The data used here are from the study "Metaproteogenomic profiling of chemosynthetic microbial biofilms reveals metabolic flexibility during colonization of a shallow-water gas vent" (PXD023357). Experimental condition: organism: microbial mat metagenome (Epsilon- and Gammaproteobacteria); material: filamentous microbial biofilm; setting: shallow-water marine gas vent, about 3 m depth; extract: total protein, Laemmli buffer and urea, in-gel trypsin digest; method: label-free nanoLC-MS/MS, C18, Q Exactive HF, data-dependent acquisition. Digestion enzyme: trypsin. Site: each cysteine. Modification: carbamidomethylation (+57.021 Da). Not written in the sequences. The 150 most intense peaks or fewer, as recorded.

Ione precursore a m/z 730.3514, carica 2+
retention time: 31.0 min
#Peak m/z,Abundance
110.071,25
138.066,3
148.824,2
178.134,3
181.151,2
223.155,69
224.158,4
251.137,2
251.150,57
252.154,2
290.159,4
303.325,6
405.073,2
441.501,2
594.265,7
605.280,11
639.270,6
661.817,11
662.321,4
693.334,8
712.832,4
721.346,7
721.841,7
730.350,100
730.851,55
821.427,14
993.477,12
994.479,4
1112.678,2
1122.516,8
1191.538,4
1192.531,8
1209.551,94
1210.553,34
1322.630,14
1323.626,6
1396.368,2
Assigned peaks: p++ (730.350); y11 (1209.551); a2 (223.155); b2 (251.150); p++ isotope (730.851); y11 isotope (1210.553); imm. H (110.071); y12 (1322.630); y7 (821.427); y9 (993.477); y12++ (661.817); y11++ (605.280); y11-NH3 (1192.531); y6 (693.334); y10 (1122.516); y5 (594.265); p-H2O++ (721.346); p-H2O++ isotope (721.841); b6 (639.270); y12 isotope (1323.626); a2 isotope (224.158); y11-H2O (1191.538); y9 isotope (994.479); y12++ isotope (662.321); b2 isotope (252.154)
Candidate: HISEGDKVTCTGR 99%
Mods: only the fixed ones
Elemental formula: C58H98N20O22S
Calculated mass: 1458.6885 Da
Intensity explained: 94%
Observed mass: 1458.688 Da